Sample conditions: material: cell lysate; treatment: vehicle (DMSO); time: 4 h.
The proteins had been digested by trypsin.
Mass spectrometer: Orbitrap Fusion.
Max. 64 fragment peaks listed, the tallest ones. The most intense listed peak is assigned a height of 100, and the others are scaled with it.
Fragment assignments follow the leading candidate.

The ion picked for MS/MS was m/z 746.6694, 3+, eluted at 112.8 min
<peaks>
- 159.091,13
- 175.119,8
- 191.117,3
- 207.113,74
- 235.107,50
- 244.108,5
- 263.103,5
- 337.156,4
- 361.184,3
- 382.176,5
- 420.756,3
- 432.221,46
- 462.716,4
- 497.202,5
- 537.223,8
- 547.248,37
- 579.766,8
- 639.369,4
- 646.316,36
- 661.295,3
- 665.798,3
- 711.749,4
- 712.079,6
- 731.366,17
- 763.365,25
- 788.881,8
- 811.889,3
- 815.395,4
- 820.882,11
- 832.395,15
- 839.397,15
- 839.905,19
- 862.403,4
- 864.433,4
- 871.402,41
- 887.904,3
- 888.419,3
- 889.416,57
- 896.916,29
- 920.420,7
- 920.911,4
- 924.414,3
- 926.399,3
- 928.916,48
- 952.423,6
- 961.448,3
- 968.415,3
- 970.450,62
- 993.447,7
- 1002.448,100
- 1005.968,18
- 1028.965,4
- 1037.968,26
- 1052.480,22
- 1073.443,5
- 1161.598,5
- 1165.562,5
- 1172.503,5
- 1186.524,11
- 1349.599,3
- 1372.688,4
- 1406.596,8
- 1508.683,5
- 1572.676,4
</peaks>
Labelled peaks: y1 175.119, y3 361.184, y4 432.221, y5 547.248, y6 646.316, y7 832.395, y8 889.416, y9 1052.480, y10 1165.562, y13(2+) 763.365, y14(2+) 820.882, y15(2+) 871.402, y16(2+) 928.916, y17(2+) 1002.448, y18(2+) 1037.968, b2 235.107, b3 382.176, b4 497.202, b8 926.399, b9 1073.443, b9(2+) 537.223, b10 1186.524, b12 1406.596, y13-NH3 1508.683, y13-CH4SO(2+) 731.366, y14-CH4SO(2+) 788.881, y15-CH4SO(2+) 839.397, y15-H2O(2+) 862.403, y16-CH4SO(2+) 896.916, y17-CH4SO(2+) 970.450, y17-H2O(2+) 993.447, y18-CH4SO(2+) 1005.968, y18-H2O(2+) 1028.965, a2 207.113, GW internal 244.108, FD internal 263.103, Imm-W 159.091, y15-CH4SO(2+) iso1 839.905
Best candidate: YAFDTDGRM[Oxidation]LYGWVDAGER
ID confidence: high, 99%
Modified residues: oxidation on M9; Precursor mass error: +0.7 ppm; Intensity explained: 89%; Cleavages seen: 16 of 18; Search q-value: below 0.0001; Order not fixed by the main ion series: G7-R8, G17-E18